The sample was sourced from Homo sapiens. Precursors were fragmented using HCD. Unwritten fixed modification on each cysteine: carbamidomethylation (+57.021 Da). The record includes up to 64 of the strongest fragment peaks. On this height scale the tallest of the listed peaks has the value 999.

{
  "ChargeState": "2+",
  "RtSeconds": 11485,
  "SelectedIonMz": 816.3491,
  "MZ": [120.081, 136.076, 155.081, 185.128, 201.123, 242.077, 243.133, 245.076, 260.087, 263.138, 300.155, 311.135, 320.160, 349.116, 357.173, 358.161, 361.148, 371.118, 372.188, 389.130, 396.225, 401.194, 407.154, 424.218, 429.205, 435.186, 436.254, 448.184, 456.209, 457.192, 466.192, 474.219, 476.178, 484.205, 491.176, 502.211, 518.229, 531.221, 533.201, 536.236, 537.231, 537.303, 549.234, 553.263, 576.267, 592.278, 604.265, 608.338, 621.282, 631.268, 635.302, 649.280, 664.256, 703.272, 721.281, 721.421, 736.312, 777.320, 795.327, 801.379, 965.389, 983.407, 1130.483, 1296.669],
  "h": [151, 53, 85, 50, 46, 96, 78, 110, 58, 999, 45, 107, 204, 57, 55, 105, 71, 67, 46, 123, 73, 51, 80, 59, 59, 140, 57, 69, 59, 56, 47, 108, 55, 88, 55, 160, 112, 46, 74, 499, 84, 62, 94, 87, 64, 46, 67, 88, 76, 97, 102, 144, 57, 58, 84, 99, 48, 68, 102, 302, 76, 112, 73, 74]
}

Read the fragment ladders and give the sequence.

The neutral mass is 1630.684 Da for the 2+ precursor at m/z 816.3491.

The y series is read from the C-terminus and starts from water plus a proton (19.018):
y2 263.138: +244.120 = perhaps F + P, or L/I + M (order unknown)
y3 320.160: +57.022 = G
y4 435.186: +115.026 = perhaps D
y5 536.236: +101.050 = T
y6 635.302: +99.066 = V
y7 795.327: +160.025 = C(+57.02)
y9 983.407: +188.080 = perhaps G + M, or S + T (order unknown)
y10 1130.483: +147.076 = F
Beyond the last y ion, up to the whole peptide (MH+): 501.21 = a gap, left open

Reading from the N-terminal end, the b series starts at a proton (1.007):
b? 260.087: +259.080 = perhaps C(+57.02) + V, or M + Q (order unknown)
b? 389.130: +129.043 = E
b? 502.211: +113.081 = L/I
b? 649.280: +147.069 = F
b? 736.312: +87.032 = S

The complement of y 795.327 lies 101.06 from b 736.312: T

So far the sequence reads <259.080>ELFSTCVT<115.026>G<244.120>, with masses in place of the unread parts. Read L as L or I.

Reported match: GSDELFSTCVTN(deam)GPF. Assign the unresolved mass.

The gap of 259.080 is GSD, calculated 259.080.
The gap of 115.026 is N(deam), calculated 115.027.
The gap of 244.120 is PF, calculated 244.121.
Its calculated mass is 1630.682 Da, and the precursor gives 1630.684.

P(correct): 99%
Peak annotations: y2 at 263.138 | y5 at 536.236 | y3 at 320.160 | b5 at 502.211 | immonium F at 120.081 | b6 at 649.280 | y4 at 435.186 | b4 at 389.130 | y9 at 983.407 | int. DE at 245.076 | a5 at 474.219 | int. DEL at 358.161 | y7 at 795.327 | y6 at 635.302 | b6-18 at 631.268 | b3-18 at 242.077 | b5-18 at 484.205 | int. GP at 155.081 | int. EL at 243.133 | a6 at 621.282 | y10 at 1130.483 | int. STCV at 448.184 | y7-18 at 777.320 | b4-18 at 371.118 | b3 at 260.087 | int. STC at 349.116 | int. CVTN(deam) at 476.178 | b7 at 736.312 | int. VT at 201.123